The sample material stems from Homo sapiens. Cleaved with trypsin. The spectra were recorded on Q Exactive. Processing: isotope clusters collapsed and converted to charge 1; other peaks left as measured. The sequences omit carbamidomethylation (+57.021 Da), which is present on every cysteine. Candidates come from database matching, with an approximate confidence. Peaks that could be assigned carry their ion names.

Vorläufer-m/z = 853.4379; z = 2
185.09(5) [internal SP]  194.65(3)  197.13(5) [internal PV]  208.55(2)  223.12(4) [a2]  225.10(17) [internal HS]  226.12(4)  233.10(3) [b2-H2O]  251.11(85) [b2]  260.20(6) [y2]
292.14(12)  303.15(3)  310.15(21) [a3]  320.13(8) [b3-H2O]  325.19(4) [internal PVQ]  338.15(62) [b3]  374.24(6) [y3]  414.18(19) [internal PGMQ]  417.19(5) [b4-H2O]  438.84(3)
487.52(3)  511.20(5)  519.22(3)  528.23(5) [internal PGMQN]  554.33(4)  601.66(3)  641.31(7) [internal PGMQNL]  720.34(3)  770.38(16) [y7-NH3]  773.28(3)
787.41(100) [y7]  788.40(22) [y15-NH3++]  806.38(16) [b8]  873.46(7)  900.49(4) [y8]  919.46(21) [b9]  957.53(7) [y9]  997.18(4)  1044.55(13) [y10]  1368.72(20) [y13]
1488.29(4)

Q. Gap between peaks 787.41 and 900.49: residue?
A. The match is leucine or isoleucine (L/I): gap 113.08, residue mass 113.08.

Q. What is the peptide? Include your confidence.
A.
1) (ac)-AHSPVQSGLPGMQNLK [0.99]

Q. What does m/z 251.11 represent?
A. Peak at m/z 251.11, assigned b2: the first 2 residues (AH), charge 1+.

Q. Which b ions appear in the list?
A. b2, b3, b8 and b9.

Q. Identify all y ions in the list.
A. y2, y3, y7, y8, y9, y10 and y13.

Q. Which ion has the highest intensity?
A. The ion y7 gives the peak at m/z 787.41; it corresponds to the last 7 residues (PGMQNLK), charge 1+.